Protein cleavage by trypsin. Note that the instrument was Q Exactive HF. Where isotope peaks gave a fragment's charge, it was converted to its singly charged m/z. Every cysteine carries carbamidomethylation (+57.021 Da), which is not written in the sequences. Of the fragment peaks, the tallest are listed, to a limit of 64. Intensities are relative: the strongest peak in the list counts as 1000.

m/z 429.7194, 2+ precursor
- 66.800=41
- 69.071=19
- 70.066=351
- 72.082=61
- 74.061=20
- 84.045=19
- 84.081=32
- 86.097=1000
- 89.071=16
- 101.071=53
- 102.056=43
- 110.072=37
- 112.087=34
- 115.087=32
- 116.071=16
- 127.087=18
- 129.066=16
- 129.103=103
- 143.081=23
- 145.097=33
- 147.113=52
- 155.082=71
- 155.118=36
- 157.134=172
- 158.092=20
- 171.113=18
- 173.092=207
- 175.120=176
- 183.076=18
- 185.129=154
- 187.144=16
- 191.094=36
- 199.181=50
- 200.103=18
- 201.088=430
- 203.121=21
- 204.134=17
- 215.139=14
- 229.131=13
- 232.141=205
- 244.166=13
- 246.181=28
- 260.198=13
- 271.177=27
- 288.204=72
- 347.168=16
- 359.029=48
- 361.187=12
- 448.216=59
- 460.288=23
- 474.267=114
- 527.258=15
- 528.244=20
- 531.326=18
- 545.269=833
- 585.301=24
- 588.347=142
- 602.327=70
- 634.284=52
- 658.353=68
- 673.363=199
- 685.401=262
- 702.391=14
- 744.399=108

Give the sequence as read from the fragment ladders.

The precursor m/z of 429.7194 at charge 2+ translates to a neutral mass of 857.424 Da.

Starting from water plus a proton (19.018), the y series reads from the C-terminus:
y1 175.120: +156.102 = R
y2 232.141: +57.021 = G
y3 347.168: +115.027 = D
y4 448.216: +101.048 = T
y5 545.269: +97.053 = P
y6 658.353: +113.084 = L/I
Delta mass, final y ion to intact peptide (MH+): 200.08 = a gap (could be A + E, in either order)

Sequence with mass gaps: [gap 200.08]LPTDGR. I and L are not distinguished.

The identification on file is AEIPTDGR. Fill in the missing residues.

200.08 = AE (calculated 200.080)
Calculated mass 857.424 Da; observed 857.424 Da.

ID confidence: almost certain
What each peak is: y1 175.120; y2 232.141; y3 347.168; y4 448.216; y5 545.269; y6 658.353; b2 201.088; y1-17 158.092; y5-18 527.258; y5-17 528.244; b2-18 183.076; a2 173.092; imm. P 70.066; imm. T 74.061; imm. E-18 84.045; imm. L/I 86.097; imm. E 102.056; imm. R-17 112.087